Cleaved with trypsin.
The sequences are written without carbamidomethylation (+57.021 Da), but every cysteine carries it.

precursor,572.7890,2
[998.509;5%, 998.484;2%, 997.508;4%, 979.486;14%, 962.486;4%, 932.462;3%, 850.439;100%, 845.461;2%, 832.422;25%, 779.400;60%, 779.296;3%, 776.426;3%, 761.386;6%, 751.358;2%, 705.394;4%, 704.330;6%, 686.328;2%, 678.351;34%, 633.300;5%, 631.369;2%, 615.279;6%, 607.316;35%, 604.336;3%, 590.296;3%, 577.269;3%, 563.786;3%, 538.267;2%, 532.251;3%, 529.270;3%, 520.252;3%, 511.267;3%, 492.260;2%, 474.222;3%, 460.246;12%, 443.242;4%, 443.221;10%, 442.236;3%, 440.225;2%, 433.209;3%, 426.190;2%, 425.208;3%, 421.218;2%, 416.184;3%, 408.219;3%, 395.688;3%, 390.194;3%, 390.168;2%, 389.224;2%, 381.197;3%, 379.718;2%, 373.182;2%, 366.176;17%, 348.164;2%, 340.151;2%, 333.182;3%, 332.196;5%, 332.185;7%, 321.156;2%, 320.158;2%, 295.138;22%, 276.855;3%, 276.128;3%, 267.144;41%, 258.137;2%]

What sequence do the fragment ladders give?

Precursor at m/z 572.7890 and 2+, hence neutral mass 1143.563 Da.

The y ions, taken from the C-terminus, build up from water plus a proton (19.018):
y(n) 332.196: +313.178 = a gap, left open
y(n) 460.246: +128.050 = Q
y(n) 607.316: +147.070 = F
y(n) 678.351: +71.035 = A
y(n) 779.400: +101.049 = T
y(n) 850.439: +71.039 = A
y(n) 997.508: +147.069 = F
Gap between the last y ion and the whole peptide (MH+): 147.06 = F

b ions, from the N-terminus, starting at a proton (1.007):
b2 295.138: +294.131 = a gap consistent with F + F
b3 366.176: +71.038 = A
b5 538.267: +172.091 = a gap (could be A + T, in either order)
b(n) 998.484: +460.217 = a gap, left open
Taking water and the last b ion from MH+ leaves 128.08 = K

Across the two ladders, b 998.484 to the complement of y 332.196: 185.10 = a gap (could be G + K, in either order)

From these steps alone: FFATAFQ<gap 185.10>K.

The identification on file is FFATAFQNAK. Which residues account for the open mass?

NA accounts for the 185.10 gap (calc. 185.080).
Its calculated mass is 1143.571 Da, and the precursor gives 1143.563.

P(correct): 0.99
Assignments: a2 (267.144) | b2 (295.138) | internal-FAT (320.158) | y3 (332.196) | b3-18 (348.164) | b3 (366.176) | y7-18^2 (381.197) | y4-18 (442.236) | y4-17 (443.221) | y4 (460.246) | b5-18 (520.252) | b5 (538.267) | p-18^2 (563.786) | y5-17 (590.296) | y5 (607.316) | y6 (678.351) | y7-18 (761.386) | y7 (779.400) | y8-18 (832.422) | y8 (850.439) | y9-18 (979.486) | y9 (997.508) | b9 (998.484) | y9 M+1 (998.509)